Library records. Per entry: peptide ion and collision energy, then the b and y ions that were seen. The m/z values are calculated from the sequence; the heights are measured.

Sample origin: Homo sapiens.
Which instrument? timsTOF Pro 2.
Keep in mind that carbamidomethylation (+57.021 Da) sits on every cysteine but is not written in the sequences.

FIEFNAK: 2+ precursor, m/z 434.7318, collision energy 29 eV
218.150  36 (y2)
332.193  67 (y3)
479.261  88 (y4)
608.304  100 (y5)
721.388  53 (y6)

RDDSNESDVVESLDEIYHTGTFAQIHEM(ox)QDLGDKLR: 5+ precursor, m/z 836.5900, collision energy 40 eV
294.677  7 (y5(2+))
387.162  54 (b3)
460.173  70 (b8(2+))
474.194  36 (b4)
509.707  100 (b9(2+))
559.241  54 (b10(2+))
588.237  61 (b5)
588.346  67 (y5)
717.280  49 (b6)
816.457  36 (y7)
919.339  90 (b8)
944.516  61 (y8)
987.989  76 (y17(2+))
1018.407  21 (b9)
1038.513  61 (y18(2+))
1052.459  56 (b18(2+))
1091.551  15 (y9)
1188.574  55 (y20(2+))
1333.550  16 (b12)

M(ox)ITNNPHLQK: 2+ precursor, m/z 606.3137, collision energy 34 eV
362.174  41 (b3)
388.255  64 (y3)
525.314  34 (y4)
590.260  34 (b5)
622.367  41 (y5)
687.313  100 (b6)
736.410  49 (y6)
824.372  15 (b7)
850.453  40 (y7)
937.456  54 (b8)
951.501  89 (y8)
1064.585  57 (y9)
1065.515  16 (b9)